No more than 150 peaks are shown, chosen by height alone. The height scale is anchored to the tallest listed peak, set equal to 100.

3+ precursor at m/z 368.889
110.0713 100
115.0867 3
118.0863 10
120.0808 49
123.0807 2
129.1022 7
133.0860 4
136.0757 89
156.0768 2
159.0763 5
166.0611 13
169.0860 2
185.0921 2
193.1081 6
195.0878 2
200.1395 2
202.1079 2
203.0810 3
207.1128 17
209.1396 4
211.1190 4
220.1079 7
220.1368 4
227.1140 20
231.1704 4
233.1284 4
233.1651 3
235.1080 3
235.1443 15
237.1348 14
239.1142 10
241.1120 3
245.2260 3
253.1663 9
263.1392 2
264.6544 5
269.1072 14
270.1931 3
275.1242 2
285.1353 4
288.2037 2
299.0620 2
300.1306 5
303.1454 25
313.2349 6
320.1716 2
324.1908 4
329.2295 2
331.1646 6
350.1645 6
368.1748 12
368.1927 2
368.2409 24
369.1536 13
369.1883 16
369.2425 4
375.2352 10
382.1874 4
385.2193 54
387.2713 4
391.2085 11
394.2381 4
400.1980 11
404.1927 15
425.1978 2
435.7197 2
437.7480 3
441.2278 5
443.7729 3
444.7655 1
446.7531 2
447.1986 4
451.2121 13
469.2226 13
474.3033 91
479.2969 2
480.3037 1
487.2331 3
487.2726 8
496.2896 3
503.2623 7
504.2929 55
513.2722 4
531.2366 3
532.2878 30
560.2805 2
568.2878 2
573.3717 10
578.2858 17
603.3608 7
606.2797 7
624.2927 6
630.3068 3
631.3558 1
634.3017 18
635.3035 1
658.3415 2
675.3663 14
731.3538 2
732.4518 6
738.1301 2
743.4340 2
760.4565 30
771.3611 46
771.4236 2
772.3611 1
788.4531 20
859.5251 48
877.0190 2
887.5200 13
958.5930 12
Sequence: IRDFVSRIV - very high
Mods: none
Backbone bonds with an ion: 8 of 8
From protein: Collagen alpha-3(VI) chain (COL6A3, P12111)
Residues: 1455-1463
Neutral mass: 1103.645 Da
Order not fixed by the main ion series: none
Explained peaks: 118.09 [y1], 120.08 [imm(F)], 231.17 [y2], 253.17 [b2-NH3], 270.19 [b2], 385.22 [b3], 387.27 [y3], 437.75 [b7^2], 474.30 [y4], 496.29 [y8^2], 504.29 [a4], 532.29 [b4], 573.37 [y5], 603.36 [a5], 631.36 [b5]

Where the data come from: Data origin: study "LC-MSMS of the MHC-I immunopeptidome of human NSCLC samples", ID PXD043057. Sample from Homo sapiens. Recorded for this sample: material: lung tumor tissue; clinical group: non-small cell lung carcinoma; extract: MHC class I immunoprecipitation (W6/32), eluted peptides. The analysis was done without digesting the sample with a protease. Measurements were performed with orbitrap as the instrument.